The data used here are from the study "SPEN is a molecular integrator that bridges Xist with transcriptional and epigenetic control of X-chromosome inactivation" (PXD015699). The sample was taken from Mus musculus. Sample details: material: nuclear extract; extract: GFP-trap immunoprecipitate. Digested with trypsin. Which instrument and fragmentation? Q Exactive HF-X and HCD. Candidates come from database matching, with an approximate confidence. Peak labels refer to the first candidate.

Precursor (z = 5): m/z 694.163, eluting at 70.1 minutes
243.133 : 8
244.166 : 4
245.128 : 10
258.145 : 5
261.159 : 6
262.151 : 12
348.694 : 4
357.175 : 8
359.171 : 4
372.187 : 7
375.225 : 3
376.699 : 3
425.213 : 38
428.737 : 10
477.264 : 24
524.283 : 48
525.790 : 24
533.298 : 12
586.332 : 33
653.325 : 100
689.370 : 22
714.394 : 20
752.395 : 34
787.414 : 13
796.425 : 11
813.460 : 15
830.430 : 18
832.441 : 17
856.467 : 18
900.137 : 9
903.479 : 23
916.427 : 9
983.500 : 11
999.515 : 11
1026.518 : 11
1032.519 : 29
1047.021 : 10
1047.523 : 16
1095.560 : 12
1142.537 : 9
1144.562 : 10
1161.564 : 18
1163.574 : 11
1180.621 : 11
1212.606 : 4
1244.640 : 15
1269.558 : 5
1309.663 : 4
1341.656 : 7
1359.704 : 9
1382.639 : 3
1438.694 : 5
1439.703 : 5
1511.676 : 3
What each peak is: 245.128 (y2-NH3); 262.151 (y2); 359.171 (PFN internal); 376.699 (y6²⁺); 425.213 (y3); 524.283 (y4); 533.298 (b9-H2O²⁺); 653.325 (y5); 752.395 (y6); 1047.021 (y18²⁺); 1047.523 (y18²⁺ iso1); 1095.560 (y19²⁺); 1269.558 (y11); 1382.639 (y12); 1511.676 (y13)
Top hit: QVPFNEVRLPPPPDIKKEISEGDEVEVYSR (90%)
Elemental formula: C155H244N40O50; Monoisotopic mass: 3465.7780 Da; Share of listed intensity explained: 39%; Cleavages seen: 10 of 29; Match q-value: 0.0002; Protein match: RNA-binding protein FXR1 (Fxr1, Q61584); Neutral mass: 3465.779 Da; Stretches of unproven order: Q1-P11, P13-K17, S20-E24, S29-R30